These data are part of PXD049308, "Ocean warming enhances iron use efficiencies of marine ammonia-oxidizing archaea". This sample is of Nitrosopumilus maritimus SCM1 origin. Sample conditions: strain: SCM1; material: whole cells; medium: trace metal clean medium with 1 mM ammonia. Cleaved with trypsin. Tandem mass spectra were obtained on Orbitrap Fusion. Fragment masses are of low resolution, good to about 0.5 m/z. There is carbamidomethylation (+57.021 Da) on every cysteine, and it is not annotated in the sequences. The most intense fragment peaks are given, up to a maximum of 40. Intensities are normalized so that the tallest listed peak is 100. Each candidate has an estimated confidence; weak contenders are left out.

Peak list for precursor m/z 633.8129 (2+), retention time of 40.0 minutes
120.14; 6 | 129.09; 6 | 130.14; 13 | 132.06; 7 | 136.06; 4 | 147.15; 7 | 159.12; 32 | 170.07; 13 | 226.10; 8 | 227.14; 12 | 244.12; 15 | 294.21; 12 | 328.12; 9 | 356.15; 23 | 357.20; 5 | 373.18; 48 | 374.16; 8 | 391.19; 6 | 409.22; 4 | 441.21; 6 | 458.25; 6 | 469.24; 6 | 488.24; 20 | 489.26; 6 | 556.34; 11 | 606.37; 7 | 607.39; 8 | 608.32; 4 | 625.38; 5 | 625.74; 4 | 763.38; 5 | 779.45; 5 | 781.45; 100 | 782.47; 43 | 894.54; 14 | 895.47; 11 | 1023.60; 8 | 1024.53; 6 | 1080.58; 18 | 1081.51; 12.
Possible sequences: {"WGEIPQFDFK": 0.99}
Modified residues: none; Monoisotopic mass: 1265.6081 Da; Precursor mass error: +2.5 ppm; Backbone bonds with an ion: 8 of 9; From protein: Serine--tRNA ligase (serS, A9A4V3); Position in protein: 126-135; Neutral mass: 1265.611 Da; Order taken from the database: P5-Q6
What each peak is:
mz,ion
147.15,y1
294.21,y2
409.22,y3
556.34,y4
781.45,y6
894.54,y7
1023.60,y8
1080.58,y9
244.12,b2
373.18,b3
129.09,y1-H2O
130.14,y1-NH3
763.38,y6-H2O
226.10,b2-H2O
227.14,b2-NH3
356.15,b3-NH3
469.24,b4-NH3
458.25,a4
120.14,immonium F
357.20,b3-NH3 isotope
374.16,b3 isotope
782.47,y6 isotope
1024.53,y8 isotope
1081.51,y9 isotope